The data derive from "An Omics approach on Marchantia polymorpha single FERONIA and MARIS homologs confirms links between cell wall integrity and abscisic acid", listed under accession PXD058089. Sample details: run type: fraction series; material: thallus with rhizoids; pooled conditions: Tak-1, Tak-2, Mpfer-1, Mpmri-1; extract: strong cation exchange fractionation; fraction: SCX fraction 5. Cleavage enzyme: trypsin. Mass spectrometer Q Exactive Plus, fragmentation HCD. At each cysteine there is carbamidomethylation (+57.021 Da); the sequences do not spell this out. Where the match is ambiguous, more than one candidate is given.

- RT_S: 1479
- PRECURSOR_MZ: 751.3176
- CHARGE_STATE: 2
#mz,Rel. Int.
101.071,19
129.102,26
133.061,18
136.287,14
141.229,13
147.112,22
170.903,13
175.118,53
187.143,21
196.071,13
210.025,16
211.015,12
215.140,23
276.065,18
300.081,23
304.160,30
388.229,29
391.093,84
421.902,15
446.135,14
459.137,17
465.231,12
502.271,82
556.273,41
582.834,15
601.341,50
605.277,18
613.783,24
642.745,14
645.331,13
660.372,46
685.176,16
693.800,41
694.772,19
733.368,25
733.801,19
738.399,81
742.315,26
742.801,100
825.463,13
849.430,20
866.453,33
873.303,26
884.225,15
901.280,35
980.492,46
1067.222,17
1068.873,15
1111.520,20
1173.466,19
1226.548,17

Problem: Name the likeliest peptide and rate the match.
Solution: DCDMNQHVNNVR - firm, 99%

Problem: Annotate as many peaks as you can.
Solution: 101.071 [imm Q], 175.118 [y1], 276.065 [b2], 388.229 [y3], 391.093 [b3], 502.271 [y4], 556.273 [y9(2+)], 601.341 [y5], 605.277 [y10-NH3(2+)], 613.783 [y10(2+)], 693.800 [y11(2+)], 738.399 [y6], 742.315 [p-H2O(2+)], 742.801 [p-NH3(2+)], 849.430 [y7-NH3], 866.453 [y7], 901.280 [b7], 980.492 [y8], 1226.548 [y10]

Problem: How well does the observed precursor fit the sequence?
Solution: The calculated m/z equals 751.3172; accordingly, the error equals +0.6 ppm.

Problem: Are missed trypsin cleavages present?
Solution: Missed cleavages: none.

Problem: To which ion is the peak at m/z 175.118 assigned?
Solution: The ion observed at m/z 175.118 is y1. It represents the last residue (R), charge 1+.